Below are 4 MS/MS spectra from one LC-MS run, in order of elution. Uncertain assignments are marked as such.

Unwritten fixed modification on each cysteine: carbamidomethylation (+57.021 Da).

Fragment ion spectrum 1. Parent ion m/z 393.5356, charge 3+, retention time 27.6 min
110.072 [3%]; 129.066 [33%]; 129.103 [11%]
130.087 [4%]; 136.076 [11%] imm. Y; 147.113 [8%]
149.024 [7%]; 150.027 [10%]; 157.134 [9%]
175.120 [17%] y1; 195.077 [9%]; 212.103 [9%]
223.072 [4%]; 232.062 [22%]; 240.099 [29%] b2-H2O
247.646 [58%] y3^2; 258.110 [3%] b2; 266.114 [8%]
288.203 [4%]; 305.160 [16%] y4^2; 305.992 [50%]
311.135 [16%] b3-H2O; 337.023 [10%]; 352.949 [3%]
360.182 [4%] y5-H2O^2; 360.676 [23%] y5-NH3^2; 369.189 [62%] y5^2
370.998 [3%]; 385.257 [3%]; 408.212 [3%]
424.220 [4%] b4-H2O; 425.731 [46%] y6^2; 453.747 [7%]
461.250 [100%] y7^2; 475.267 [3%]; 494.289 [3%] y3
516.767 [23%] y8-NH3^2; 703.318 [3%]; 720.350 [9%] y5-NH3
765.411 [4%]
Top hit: EQALQDYRR (confidence 99%)
Modifications: none
Error: +0.8 ppm

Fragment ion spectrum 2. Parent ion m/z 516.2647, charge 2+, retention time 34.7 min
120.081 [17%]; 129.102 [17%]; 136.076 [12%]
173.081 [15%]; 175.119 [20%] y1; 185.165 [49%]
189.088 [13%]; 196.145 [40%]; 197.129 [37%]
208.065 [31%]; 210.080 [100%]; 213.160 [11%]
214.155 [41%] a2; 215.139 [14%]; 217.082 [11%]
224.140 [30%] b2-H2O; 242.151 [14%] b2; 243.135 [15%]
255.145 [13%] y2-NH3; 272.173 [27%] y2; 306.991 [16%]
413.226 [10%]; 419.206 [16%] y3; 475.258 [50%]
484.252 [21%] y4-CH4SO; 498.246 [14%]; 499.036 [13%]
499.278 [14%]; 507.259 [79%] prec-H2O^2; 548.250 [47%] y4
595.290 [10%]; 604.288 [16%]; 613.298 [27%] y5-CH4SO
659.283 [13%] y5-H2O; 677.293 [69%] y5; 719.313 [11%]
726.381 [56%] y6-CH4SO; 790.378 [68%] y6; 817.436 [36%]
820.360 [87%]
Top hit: QLLEEM(+15.99)PR (confidence 99%)
Modifications: oxidation on M6
Error: +3.0 ppm

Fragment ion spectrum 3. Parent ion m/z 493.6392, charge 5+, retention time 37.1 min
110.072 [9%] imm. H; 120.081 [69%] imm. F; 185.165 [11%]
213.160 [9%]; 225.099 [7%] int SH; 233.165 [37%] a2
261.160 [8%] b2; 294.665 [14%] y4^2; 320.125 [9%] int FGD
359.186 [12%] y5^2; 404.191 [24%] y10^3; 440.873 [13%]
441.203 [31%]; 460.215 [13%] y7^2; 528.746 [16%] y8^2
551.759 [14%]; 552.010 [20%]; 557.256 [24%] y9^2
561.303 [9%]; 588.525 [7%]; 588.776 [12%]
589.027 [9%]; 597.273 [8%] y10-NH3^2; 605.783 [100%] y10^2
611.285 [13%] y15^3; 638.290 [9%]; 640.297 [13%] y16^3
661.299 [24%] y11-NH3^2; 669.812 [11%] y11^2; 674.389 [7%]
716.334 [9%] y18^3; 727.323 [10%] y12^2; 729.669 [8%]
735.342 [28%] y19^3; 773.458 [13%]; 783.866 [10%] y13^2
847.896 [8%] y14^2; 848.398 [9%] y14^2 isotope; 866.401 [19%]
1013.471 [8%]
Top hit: IFGDLSHQLDQPGHSDEQRER (confidence 99%)
Modifications: none
Error: +2.8 ppm

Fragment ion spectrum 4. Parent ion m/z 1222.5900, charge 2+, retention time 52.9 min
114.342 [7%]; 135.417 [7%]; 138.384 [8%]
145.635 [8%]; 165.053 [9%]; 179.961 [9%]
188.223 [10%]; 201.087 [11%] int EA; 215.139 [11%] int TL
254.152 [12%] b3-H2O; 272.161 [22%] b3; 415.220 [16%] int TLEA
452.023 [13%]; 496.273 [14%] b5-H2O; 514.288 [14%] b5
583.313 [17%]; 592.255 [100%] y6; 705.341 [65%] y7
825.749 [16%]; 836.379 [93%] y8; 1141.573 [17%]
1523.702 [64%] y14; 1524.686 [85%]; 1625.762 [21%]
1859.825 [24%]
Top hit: AVTLEASFTPDSQFIMIGSEDGK selected as M+1 (confidence 80%); alternatively AVTLEASFTPDSQ(+0.98)FIMIGSEDGK (confidence 10%)

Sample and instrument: The analysed material came from Homo sapiens. The proteins were cleaved with trypsin. Fragmentation was done with HCD.